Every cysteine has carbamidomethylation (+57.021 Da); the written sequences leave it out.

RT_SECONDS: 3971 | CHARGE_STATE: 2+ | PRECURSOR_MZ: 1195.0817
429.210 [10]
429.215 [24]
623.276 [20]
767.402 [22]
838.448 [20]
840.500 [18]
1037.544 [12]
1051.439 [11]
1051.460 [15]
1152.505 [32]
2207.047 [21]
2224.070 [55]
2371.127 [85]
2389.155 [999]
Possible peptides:
1. KNADPQLAQATVTWNQNTNQF, strong, 90%
PTMs: none | Molecular formula: C103H157N31O35 | Calculated mass: 2388.1458 Da | Precursor mass error: +1.3 ppm | Intensity explained: 90% | Bond coverage: 8 of 20 | Peptide ends: one end was not made by the enzyme | Order taken from the database: K1-D4, P5-L7, Q9-A10, T11-V12, W14-Q16, N17-Q20
Marked peaks:
| m/z | ion |
|---|---|
| 429.210 | b4 |
| 623.276 | y5 |
| 767.402 | b7 |
| 838.448 | b8 |
| 1037.544 | b10 |
| 1051.460 | y8 |
| 1152.505 | y9 |
| 2207.047 | b20-NH3 |
| 2224.070 | b20 |
| 2389.155 | precursor |

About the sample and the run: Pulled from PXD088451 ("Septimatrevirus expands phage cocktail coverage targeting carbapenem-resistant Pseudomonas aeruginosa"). Septimatrevirus and Pbunavirus phages were isolated and characterized for host range against carbapenem-resistant Pseudomonas aeruginosa, cytotoxicity and cocktail stability. Proteomics was used to characterize a purified phage preparation (virion proteins); a single run is deposited. Digestion enzyme: trypsin. Analysis was carried out on timsTOF HT.